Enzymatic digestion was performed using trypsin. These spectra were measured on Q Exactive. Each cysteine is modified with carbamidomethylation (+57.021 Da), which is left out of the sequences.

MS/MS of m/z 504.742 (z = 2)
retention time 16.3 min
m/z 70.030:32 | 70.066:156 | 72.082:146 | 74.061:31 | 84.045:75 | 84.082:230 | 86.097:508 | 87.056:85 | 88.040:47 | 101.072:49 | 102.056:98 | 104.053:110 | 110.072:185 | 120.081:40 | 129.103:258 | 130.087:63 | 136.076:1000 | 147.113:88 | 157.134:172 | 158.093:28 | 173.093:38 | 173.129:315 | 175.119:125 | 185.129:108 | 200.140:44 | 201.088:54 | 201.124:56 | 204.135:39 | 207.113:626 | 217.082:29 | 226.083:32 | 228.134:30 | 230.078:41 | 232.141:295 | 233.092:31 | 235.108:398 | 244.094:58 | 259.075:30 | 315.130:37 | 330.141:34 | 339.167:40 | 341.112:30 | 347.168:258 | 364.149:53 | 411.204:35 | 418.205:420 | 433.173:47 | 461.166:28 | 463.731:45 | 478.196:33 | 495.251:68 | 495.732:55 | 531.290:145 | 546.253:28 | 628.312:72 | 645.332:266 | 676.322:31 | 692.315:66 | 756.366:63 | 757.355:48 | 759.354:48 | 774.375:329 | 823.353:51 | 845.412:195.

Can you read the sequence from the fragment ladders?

The precursor m/z of 504.742 at charge 2+ translates to a neutral mass of 1007.469 Da.

y-ion ladder, read starting at the C-terminus, from H2O plus a proton (19.018):
y1 175.119: +156.101 = R
y2 232.141: +57.022 = G
y3 347.168: +115.027 = perhaps D
y4 418.205: +71.037 = A
y5 531.290: +113.085 = L/I
y6 645.332: +114.042 = N
y7 774.375: +129.043 = E
y8 845.412: +71.037 = A
MH+ - last y ion: 163.06 = Y

The b ladder begins at 1.007 (a proton) and is read from the N-terminus:
b2 235.108: +234.101 = maybe A + Y, or F + S, or H + P; order not shown
b3 364.149: +129.041 = E
b4 478.196: +114.047 = N

What the steps support is YAENLA(115.027 Da)GR; they leave the rest open. Read L as L or I.

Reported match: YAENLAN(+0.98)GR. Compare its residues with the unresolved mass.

115.027 = N(+0.98) (calculated 115.027)
Whole peptide: calculated 1007.467 Da, measured 1007.469.

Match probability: 0.99
Peak assignments: 175.119 y1 | 232.141 y2 | 347.168 y3 | 418.205 y4 | 531.290 y5 | 645.332 y6 | 774.375 y7 | 845.412 y8 | 235.108 b2 | 364.149 b3 | 478.196 b4 | 158.093 y1-NH3 | 330.141 y3-NH3 | 628.312 y6-NH3 | 756.366 y7-H2O | 757.355 y7-NH3 | 461.166 b4-NH3 | 207.113 a2 | 495.732 p-H2O++ | 157.134 int LA-CO | 173.093 int AE-CO | 185.129 int LA | 200.140 int NL-CO | 201.088 int AE | 226.083 int EN-H2O | 228.134 int NL | 244.094 int EN | 315.130 int AEN | 84.045 E-H2O immonium | 86.097 L/I immonium | 87.056 N immonium | 102.056 E immonium | 136.076 Y immonium